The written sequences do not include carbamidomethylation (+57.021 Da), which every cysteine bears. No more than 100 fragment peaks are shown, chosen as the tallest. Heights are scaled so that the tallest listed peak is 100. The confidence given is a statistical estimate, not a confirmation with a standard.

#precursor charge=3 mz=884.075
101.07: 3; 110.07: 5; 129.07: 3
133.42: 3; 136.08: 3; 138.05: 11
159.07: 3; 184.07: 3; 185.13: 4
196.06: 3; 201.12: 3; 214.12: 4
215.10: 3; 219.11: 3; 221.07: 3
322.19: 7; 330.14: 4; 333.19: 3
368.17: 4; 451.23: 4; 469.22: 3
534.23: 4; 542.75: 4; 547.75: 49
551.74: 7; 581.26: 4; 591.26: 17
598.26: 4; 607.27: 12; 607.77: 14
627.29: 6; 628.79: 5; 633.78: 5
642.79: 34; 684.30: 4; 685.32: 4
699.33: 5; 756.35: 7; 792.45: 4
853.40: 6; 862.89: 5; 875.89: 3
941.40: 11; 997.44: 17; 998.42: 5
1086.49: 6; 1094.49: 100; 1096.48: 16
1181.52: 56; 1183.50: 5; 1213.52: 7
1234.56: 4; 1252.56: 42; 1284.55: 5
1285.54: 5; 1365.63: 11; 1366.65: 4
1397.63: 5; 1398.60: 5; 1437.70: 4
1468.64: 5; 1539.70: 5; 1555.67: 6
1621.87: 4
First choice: VMHTSAGAEGSGQALASPGSCLEEFR selected as M+1
Estimated confidence: 90%
Could also be: none
Modified residues: only the fixed ones | Elemental formula: C109H173N33O40S2 | Theoretical neutral mass: 2648.1959 Da | Matched intensity: 76% | Protein match: Collagen alpha-1(IV) chain (COL4A1, P02462) | Location: 1584-1609 | Taxon: Homo sapiens
Peak identities: 322.19 y2, 451.23 y3, 853.40 y6, 997.44 y8, 1094.49 y9, 547.75 y9^2+, 1181.52 y10, 591.26 y10^2+, 1252.56 y11, 1365.63 y12, 368.17 b3, 469.22 b4, 627.29 b6, 684.30 b7, 941.40 b10, 1213.52 b13, 607.27 b13^2+, 1284.55 b14, 642.79 b14^2+, 1397.63 b15, 699.33 b15^2+, 1234.56 y11-H2O, 534.23 b12-H2O^2+, 598.26 b13-H2O^2+, 633.78 b14-H2O^2+, 129.07 internal AG, 159.07 internal SA, 185.13 internal AL, 330.14 internal GSGQ, 101.07 immonium Q, 110.07 immonium H, 607.77 b13^2+ iso1, 1285.54 b14 iso1

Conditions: Sample organism: Homo sapiens. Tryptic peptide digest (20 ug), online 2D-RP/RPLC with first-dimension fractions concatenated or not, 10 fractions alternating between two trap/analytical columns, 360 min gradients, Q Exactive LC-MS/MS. Sample conditions: fraction: 03. These are HCD spectra.